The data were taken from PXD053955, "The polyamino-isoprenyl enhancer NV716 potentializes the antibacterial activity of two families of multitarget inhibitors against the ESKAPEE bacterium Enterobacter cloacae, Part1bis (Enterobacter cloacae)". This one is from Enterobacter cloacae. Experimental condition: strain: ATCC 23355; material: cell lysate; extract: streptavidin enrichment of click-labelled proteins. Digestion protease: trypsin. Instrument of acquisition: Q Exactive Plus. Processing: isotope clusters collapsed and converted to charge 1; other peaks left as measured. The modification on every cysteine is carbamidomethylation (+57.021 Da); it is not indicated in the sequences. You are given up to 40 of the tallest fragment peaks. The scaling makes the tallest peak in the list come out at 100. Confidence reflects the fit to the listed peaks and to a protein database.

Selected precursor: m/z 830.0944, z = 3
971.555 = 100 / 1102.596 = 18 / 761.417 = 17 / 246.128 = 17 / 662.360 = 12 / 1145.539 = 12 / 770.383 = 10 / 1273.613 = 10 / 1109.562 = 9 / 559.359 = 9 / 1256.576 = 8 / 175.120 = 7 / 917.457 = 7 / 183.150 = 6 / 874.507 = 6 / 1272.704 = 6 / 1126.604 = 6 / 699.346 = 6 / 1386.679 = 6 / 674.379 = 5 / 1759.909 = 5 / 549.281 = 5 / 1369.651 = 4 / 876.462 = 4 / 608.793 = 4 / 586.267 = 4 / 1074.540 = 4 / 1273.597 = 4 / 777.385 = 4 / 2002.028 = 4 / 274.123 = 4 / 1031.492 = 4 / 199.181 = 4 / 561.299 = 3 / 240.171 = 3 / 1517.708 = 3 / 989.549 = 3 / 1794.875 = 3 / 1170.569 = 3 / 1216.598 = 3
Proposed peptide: YGHIDIAFNNAGLMPISDIASLR [99%]
Mods: none; Calculated monoisotopic mass: 2487.2580 Da; Bonds covered: 15 of 22; Species: Enterobacter cloacae; Observed mass: 2487.261 Da
Annotation: 175.120 y1, 559.359 y5, 586.267 b5, 608.793 b11++, 674.379 y6, 699.346 b6, 761.417 y7, 770.383 b7, 874.507 y8, 917.457 b8, 971.555 y9, 1031.492 b9, 1102.596 y10, 1145.539 b10, 1216.598 b11, 1256.576 b12-NH3, 1272.704 y12, 1273.597 b12, 1369.651 b13-NH3, 1386.679 b13, 1517.708 b14